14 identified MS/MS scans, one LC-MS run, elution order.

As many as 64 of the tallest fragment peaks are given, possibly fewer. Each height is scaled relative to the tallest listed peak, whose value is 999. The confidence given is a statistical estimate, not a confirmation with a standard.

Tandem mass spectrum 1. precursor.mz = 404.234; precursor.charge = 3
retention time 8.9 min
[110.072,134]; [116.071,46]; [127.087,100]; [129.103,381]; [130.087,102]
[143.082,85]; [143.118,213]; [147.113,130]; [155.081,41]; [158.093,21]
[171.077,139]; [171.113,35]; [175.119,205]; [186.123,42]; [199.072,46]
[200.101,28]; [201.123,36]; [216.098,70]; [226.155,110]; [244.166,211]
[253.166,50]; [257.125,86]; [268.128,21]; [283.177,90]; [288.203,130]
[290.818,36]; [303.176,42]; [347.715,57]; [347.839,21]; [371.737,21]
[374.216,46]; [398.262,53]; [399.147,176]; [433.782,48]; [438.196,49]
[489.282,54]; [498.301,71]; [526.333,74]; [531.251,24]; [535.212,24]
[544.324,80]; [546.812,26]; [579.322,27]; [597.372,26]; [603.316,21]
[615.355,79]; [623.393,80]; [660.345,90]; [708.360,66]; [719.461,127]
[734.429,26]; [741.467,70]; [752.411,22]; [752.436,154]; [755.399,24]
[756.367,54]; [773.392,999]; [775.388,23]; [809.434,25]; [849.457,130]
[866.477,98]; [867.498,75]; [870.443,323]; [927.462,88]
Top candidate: TNEALRPGKPK
Chance of being right: 99%
Calculated mass: 1209.6830 Da; Backbone bonds with an ion: 6 of 10; Stretches of unproven order: T1-N2, L5-R6, P7-K9
Matched peaks: 129.103 = y1-H2O, 130.087 = y1-NH3, 147.113 = y1, 199.072 = b2-NH3, 216.098 = b2, 226.155 = y2-H2O, 244.166 = y2, 398.262 = y7^2+, 399.147 = b4-NH3, 433.782 = y8^2+, 498.301 = y9^2+, 526.333 = y5, 546.812 = y10-NH3^2+

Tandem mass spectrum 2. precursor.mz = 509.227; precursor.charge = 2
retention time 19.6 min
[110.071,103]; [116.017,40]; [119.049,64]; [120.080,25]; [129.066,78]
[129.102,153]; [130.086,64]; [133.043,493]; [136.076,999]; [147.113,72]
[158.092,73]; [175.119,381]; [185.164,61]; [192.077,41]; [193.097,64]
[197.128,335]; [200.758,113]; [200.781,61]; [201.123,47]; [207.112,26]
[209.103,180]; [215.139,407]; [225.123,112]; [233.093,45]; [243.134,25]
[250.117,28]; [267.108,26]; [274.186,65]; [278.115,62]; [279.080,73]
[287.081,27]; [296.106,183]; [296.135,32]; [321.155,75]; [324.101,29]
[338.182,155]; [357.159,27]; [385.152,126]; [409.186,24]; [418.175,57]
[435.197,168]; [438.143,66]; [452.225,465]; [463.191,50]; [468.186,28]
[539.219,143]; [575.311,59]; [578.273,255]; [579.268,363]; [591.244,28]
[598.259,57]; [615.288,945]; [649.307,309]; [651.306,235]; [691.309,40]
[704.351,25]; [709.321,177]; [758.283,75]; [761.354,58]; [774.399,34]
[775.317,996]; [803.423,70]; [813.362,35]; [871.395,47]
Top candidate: ELC(+57.02)YNYR
Chance of being right: 99%
Calculated mass: 1016.4386 Da; Backbone bonds with an ion: 5 of 6; Stretches of unproven order: E1-L2
Matched peaks: 133.043 = imm(C(cam)), 136.076 = imm(Y), 158.092 = y1-NH3, 175.119 = y1, 215.139 = a2, 225.123 = b2-H2O, 243.134 = b2, 250.117 = int(YN-CO), 278.115 = int(YN), 296.106 = int(C(+57.02)Y-CO), 321.155 = y2-NH3, 324.101 = int(C(+57.02)Y), 338.182 = y2, 385.152 = b3-H2O, 435.197 = y3-NH3, 438.143 = int(C(+57.02)YN), 452.225 = y3, 598.259 = y4-NH3, 615.288 = y4, 775.317 = y5

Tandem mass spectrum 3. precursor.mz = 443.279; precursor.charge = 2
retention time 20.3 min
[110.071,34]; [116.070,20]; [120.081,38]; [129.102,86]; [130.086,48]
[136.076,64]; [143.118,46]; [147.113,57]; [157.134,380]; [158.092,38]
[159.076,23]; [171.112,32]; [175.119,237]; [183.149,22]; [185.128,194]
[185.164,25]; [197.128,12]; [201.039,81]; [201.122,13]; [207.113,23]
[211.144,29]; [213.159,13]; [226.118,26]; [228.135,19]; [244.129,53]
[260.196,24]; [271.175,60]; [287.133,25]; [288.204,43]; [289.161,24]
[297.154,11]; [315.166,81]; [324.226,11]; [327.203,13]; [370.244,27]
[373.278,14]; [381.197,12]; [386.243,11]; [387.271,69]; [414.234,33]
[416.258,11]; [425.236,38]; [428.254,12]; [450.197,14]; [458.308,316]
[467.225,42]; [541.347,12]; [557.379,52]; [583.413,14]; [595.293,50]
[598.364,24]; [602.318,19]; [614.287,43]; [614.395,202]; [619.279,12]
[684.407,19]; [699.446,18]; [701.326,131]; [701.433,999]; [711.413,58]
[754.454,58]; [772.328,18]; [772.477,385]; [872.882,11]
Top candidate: LASGVAVLR
Chance of being right: 99%
Calculated mass: 884.5444 Da; Backbone bonds with an ion: 8 of 8; Stretches of unproven order: none
Matched peaks: 143.118 = int(VA-CO), 157.134 = a2, 158.092 = y1-NH3, 159.076 = int(AS), 171.112 = int(VA), 175.119 = y1, 185.128 = b2, 185.164 = int(VL-CO), 213.159 = int(VL), 226.118 = int(SGV-H2O), 228.135 = int(GVA), 244.129 = int(SGV), 271.175 = y2-NH3, 288.204 = y2, 315.166 = int(ASGV), 327.203 = int(GVAV), 370.244 = y3-NH3, 387.271 = y3, 428.254 = b5, 458.308 = y4, 557.379 = y5, 598.364 = b7, 614.395 = y6, 684.407 = y7-NH3, 701.433 = y7, 754.454 = y8-H2O, 772.477 = y8

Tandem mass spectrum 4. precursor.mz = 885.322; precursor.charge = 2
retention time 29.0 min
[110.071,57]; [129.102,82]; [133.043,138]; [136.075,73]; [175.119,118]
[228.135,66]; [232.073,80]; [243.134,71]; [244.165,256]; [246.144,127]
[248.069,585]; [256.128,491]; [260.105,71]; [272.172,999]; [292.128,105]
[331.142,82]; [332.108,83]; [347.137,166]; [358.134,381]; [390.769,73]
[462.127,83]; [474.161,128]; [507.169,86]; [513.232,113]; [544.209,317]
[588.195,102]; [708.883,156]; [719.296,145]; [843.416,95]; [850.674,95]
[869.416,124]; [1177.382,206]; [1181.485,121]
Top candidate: SC(+57.02)VC(+57.02)ADDADGPC(+57.02)TDNL
Chance of being right: 90%
Calculated mass: 1768.6339 Da; Backbone bonds with an ion: 5 of 15; Stretches of unproven order: S1-C2, A5-G10, P11-D14, N15-L16
Matched peaks: 133.043 = imm(C(cam)), 228.135 = y2-H2O, 246.144 = y2, 248.069 = b2, 347.137 = b3, 507.169 = b4, 719.296 = y6

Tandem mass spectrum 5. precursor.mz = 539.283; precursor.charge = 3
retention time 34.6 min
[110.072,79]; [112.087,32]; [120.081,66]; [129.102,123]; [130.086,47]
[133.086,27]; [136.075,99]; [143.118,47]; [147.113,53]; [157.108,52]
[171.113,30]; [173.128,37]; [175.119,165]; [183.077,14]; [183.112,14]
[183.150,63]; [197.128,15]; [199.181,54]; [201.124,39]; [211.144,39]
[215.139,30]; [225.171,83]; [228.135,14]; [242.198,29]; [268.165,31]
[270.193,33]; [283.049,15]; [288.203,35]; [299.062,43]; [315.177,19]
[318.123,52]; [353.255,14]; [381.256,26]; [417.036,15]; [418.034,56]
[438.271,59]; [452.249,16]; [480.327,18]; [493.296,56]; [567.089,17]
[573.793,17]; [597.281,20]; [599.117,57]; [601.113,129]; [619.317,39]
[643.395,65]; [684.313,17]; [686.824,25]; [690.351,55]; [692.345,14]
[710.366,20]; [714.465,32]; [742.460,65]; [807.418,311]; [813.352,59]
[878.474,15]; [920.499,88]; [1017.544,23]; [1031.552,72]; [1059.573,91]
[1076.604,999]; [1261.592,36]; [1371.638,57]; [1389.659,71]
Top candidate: LLQDDLESERELR
Chance of being right: 90%
Calculated mass: 1614.8213 Da; Backbone bonds with an ion: 6 of 12; Stretches of unproven order: L6-E11
Matched peaks: 112.087 = imm(R-NH3), 157.108 = y1-H2O, 175.119 = y1, 199.181 = a2, 288.203 = y2, 452.249 = b4-H2O, 573.793 = y9^2+, 686.824 = y11-NH3^2+, 1031.552 = y8, 1261.592 = y10, 1371.638 = y11-H2O, 1389.659 = y11
Probable co-eluting peptide: RIPLYVC(+57.02)R/2 at m/z 538.81, with 270.193 = b2, 480.327 = b4, 597.281 = y4, 643.395 = b5, 710.366 = y5, 742.460 = b6, 807.418 = y6, 920.499 = y7

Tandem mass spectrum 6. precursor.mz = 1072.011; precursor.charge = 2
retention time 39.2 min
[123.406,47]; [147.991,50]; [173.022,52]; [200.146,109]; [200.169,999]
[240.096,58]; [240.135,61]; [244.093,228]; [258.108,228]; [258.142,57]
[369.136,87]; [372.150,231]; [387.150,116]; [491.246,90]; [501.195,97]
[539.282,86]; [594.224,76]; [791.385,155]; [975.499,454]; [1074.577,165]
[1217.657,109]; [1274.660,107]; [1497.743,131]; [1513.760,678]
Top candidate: NEQEEPAAEAVALNSVDTQK
Chance of being right: 90%
Calculated mass: 2142.0077 Da; Backbone bonds with an ion: 9 of 19; Stretches of unproven order: N1-E2, P6-A8, E9-A10, A12-L13, N14-V16, D17-K20
Matched peaks: 240.096 = int(EQ-H2O), 240.135 = int(PAA), 244.093 = b2, 258.108 = int(EQ), 258.142 = y2-NH3, 372.150 = b3, 387.150 = int(EQE), 491.246 = y4, 501.195 = b4, 539.282 = int(PAAEAV), 791.385 = y7, 975.499 = y9, 1074.577 = y10, 1274.660 = y12, 1513.760 = y15

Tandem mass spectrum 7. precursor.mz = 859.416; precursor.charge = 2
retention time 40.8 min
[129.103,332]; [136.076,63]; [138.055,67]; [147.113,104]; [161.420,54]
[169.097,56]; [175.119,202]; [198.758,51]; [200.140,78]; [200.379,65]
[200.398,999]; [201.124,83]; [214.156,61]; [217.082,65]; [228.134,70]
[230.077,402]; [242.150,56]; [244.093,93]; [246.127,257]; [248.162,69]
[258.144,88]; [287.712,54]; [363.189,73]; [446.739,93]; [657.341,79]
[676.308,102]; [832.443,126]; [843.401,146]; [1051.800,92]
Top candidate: DNINSNEVIENIDTK
Chance of being right: 90%
Calculated mass: 1716.8166 Da; Backbone bonds with an ion: 5 of 14; Stretches of unproven order: D1-N2, I3-V8, I9-I12
Matched peaks: 129.103 = y1-H2O, 147.113 = y1, 230.077 = b2, 248.162 = y2, 363.189 = y3, 832.443 = y7

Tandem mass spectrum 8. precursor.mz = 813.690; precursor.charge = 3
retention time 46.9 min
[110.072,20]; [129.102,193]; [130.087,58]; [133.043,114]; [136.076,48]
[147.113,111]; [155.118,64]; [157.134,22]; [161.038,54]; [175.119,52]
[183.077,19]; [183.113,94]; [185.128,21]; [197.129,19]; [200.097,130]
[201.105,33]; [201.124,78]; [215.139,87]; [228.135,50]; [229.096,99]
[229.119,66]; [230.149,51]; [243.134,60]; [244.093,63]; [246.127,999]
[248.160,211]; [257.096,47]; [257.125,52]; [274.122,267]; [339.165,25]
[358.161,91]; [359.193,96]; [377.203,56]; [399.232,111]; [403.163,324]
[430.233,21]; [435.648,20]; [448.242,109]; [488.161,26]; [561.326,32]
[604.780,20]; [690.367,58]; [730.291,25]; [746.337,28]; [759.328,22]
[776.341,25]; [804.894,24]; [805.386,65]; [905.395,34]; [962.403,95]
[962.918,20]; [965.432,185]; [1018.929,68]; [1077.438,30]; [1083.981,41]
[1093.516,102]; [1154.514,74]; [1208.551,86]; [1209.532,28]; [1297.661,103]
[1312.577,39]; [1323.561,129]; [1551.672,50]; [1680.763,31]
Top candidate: C(+57.02)LELNEEDLDDKC(+57.02)DELAETK
Chance of being right: 99%
Calculated mass: 2438.0465 Da; Backbone bonds with an ion: 17 of 19; Stretches of unproven order: C1-L2, D8-L9
Matched peaks: 129.102 = y1-H2O, 130.087 = y1-NH3, 133.043 = a1, 147.113 = y1, 157.134 = int(LA-CO), 185.128 = int(LA), 201.124 = int(DL-CO), 215.139 = int(LE-CO), 228.135 = int(LN), 229.119 = int(DL), 230.149 = y2-H2O, 243.134 = int(LE), 244.093 = int(NE), 246.127 = a2, 248.160 = y2, 274.122 = b2, 358.161 = int(EDL), 359.193 = y3-H2O, 377.203 = y3, 403.163 = b3, 430.233 = y4-H2O, 448.242 = y4, 488.161 = int(NEED), 561.326 = y5, 604.780 = y10^2+, 690.367 = y6, 759.328 = b6, 776.341 = y13^2+, 805.386 = y7, 905.395 = y15^2+, 962.403 = y16^2+, 965.432 = y8, 1093.516 = y9, 1208.551 = y10, 1323.561 = y11, 1551.672 = y13

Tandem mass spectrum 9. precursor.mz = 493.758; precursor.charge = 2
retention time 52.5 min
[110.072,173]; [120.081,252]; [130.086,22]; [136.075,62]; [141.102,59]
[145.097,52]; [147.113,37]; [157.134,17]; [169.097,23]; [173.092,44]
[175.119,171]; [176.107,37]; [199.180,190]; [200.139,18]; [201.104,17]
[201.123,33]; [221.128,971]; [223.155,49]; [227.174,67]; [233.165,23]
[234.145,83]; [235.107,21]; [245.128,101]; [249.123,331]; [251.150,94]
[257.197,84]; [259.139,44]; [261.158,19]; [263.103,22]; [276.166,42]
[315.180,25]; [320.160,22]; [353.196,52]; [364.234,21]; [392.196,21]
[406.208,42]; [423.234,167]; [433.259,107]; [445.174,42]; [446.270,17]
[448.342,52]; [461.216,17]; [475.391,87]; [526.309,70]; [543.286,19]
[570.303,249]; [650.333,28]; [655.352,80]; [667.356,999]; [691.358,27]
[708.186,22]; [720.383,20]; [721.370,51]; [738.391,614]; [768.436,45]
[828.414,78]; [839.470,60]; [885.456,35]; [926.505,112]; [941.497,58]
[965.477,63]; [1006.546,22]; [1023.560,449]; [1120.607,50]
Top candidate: TFAPFFTR
Chance of being right: 99%
Calculated mass: 985.5022 Da; Backbone bonds with an ion: 7 of 7; Stretches of unproven order: none
Matched peaks: 120.081 = imm(F), 141.102 = int(AP-CO), 169.097 = int(AP), 175.119 = y1, 221.128 = a2, 245.128 = int(PF), 249.123 = b2, 259.139 = y2-NH3, 276.166 = y2, 320.160 = b3, 392.196 = int(PFF), 406.208 = y3-NH3, 423.234 = y3, 570.303 = y4, 650.333 = y5-NH3, 667.356 = y5, 720.383 = y6-H2O, 721.370 = y6-NH3, 738.391 = y6, 885.456 = y7
Probable co-eluting peptide: IIMPPSALEHLTR/3 at m/z 493.28, with 227.174 = b2, 526.309 = y4, 655.352 = y5, 768.436 = y6, 839.470 = y7, 926.505 = y8, 1023.560 = y9, 1120.607 = y10

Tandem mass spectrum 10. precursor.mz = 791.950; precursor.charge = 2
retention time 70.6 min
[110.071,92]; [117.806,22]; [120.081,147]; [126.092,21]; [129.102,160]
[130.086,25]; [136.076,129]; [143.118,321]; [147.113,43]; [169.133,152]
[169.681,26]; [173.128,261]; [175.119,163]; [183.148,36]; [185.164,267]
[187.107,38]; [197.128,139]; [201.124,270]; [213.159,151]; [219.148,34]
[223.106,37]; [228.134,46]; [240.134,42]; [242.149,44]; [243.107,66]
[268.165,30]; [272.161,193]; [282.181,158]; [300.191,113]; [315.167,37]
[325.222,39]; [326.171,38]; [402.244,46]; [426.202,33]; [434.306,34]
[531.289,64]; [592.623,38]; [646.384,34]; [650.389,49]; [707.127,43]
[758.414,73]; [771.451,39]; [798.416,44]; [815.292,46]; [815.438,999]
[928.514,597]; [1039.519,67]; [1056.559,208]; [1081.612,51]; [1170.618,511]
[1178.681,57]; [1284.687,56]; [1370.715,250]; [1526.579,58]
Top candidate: LVSLNQLGNIENLR
Chance of being right: 99%
Calculated mass: 1581.8839 Da; Backbone bonds with an ion: 9 of 13; Stretches of unproven order: L1-V2, N5-Q6, N9-I10, N12-L13
Matched peaks: 173.128 = int(SL-CO), 175.119 = y1, 185.164 = a2, 187.107 = int(VS), 201.124 = int(SL), 213.159 = b2, 228.134 = int(LN), 242.149 = int(QL), 243.107 = int(NQ), 282.181 = b3-H2O, 300.191 = b3, 315.167 = int(SLN), 402.244 = y3, 531.289 = y4, 758.414 = y6, 815.438 = y7, 928.514 = y8, 1170.618 = y10

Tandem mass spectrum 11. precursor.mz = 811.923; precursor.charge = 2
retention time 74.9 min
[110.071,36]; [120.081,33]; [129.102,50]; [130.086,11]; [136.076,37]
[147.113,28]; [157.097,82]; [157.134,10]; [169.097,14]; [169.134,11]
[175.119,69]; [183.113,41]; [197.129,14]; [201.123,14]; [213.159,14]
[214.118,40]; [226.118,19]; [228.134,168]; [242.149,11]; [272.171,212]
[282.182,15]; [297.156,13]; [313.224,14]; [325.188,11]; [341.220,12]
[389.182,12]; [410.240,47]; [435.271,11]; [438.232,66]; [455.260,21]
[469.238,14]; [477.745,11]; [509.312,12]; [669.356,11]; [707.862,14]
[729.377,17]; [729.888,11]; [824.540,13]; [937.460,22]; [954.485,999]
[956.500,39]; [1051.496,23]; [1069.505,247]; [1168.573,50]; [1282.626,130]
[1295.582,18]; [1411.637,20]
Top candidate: VGALNVDPQYMFIR
Chance of being right: 99%
Calculated mass: 1621.8286 Da; Backbone bonds with an ion: 9 of 13; Stretches of unproven order: V1-G2, P8-Q9, Y10-M11, F12-I13
Matched peaks: 120.081 = imm(F), 129.102 = a2, 136.076 = imm(Y), 157.097 = b2, 175.119 = y1, 214.118 = int(NV), 226.118 = int(PQ), 228.134 = b3, 242.149 = int(GAL), 313.224 = a4, 341.220 = b4, 389.182 = int(PQY), 435.271 = y3, 438.232 = b5-NH3, 455.260 = b5, 469.238 = y7-NH3^2+, 477.745 = y7^2+, 669.356 = b7, 729.377 = y5, 937.460 = y7-NH3, 954.485 = y7, 1051.496 = y8-H2O, 1069.505 = y8, 1168.573 = y9, 1282.626 = y10

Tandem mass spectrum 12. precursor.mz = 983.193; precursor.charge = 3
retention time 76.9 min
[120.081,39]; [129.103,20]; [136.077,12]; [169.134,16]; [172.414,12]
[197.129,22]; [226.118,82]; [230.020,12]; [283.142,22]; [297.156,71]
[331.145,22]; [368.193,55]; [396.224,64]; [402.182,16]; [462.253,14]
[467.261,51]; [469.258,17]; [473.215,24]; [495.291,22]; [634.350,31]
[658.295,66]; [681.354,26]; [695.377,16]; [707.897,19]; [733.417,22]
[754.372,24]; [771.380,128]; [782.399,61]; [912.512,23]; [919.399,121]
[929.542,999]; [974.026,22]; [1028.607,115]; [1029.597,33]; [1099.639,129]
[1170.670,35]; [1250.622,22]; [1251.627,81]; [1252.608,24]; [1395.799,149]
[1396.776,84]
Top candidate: AMQAAGQIPANIVADTPQAAVPVVGSTITR
Chance of being right: 90%
Calculated mass: 2946.5597 Da; Backbone bonds with an ion: 12 of 29; Stretches of unproven order: A1-Q3, G6-Q7, P9-T16, P17-Q18, P22-V23, G25-R30
Matched peaks: 169.134 = int(VP-CO), 197.129 = int(VP), 226.118 = int(PQ), 283.142 = int(PAN), 297.156 = int(PQA), 331.145 = b3, 368.193 = int(PQAA), 396.224 = int(GQIP), 402.182 = b4, 467.261 = int(PQAAV), 473.215 = b5, 495.291 = int(PANIV), 634.350 = y6, 658.295 = b7, 733.417 = y7, 771.380 = b8, 912.512 = y9-NH3, 929.542 = y9, 1028.607 = y10, 1099.639 = y11, 1170.670 = y12, 1395.799 = y14

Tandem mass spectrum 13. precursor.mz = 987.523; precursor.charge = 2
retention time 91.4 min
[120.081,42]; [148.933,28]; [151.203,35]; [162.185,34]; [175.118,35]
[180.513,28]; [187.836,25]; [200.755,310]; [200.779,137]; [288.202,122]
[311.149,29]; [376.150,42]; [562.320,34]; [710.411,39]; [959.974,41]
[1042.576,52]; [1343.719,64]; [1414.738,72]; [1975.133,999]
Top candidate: IDM(+15.99)LAATSILQQQAADIR
Chance of being right: 90%
Calculated mass: 1973.0252 Da; Backbone bonds with an ion: 6 of 17; Stretches of unproven order: I1-M3, L4-A5, T7-I9, L10-D16
Matched peaks: 175.118 = y1, 288.202 = y2, 376.150 = b3, 1042.576 = y9, 1343.719 = y12, 1414.738 = y13

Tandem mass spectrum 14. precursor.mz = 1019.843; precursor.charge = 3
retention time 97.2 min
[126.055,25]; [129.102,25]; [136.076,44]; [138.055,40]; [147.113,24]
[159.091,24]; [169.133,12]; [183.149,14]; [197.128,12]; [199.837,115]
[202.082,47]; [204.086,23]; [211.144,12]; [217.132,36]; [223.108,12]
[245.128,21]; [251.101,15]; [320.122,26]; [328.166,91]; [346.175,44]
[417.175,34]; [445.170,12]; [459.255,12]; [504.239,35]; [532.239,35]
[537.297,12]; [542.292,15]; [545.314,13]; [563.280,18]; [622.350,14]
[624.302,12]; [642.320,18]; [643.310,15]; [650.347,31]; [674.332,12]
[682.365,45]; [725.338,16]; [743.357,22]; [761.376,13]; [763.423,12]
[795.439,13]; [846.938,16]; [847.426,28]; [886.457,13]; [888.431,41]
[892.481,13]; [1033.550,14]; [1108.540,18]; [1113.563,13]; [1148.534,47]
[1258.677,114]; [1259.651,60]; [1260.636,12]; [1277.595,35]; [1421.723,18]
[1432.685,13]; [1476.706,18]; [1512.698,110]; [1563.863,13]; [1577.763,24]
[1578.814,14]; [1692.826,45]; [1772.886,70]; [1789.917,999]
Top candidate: SNPFTLTASYSVPPSSYPQTHIGTYTIK
Chance of being right: 90%
Calculated mass: 3056.5131 Da; Backbone bonds with an ion: 10 of 27; Stretches of unproven order: S1-N2, P3-T7, S9-V12, P14-S16, P18-Q19, T20-I22, G23-I27
Matched peaks: 129.102 = y1-H2O, 136.076 = imm(Y), 147.113 = y1, 169.133 = int(VP-CO), 197.128 = int(VP), 202.082 = b2, 217.132 = int(PF-CO), 223.108 = int(SY-CO), 245.128 = int(PF), 251.101 = int(SY), 328.166 = int(PFT-H2O), 346.175 = int(PFT), 532.239 = int(PPSSY), 642.320 = b6-H2O, 643.310 = b6-NH3, 682.365 = y6, 761.376 = b7, 846.938 = y15^2+, 886.457 = y16-H2O^2+, 1033.550 = y9, 1113.563 = y20^2+, 1258.677 = y11, 1421.723 = y12, 1692.826 = y15, 1772.886 = y16-NH3, 1789.917 = y16

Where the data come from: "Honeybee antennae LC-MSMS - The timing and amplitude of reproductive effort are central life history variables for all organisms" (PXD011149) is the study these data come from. Sampled organism(s): Apis mellifera. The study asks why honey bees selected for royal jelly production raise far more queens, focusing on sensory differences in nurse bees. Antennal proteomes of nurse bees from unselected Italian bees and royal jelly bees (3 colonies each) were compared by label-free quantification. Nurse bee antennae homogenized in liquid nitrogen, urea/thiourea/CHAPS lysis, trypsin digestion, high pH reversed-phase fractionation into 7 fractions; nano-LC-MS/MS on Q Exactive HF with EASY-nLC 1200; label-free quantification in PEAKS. Proteins were cut into peptides with trypsin.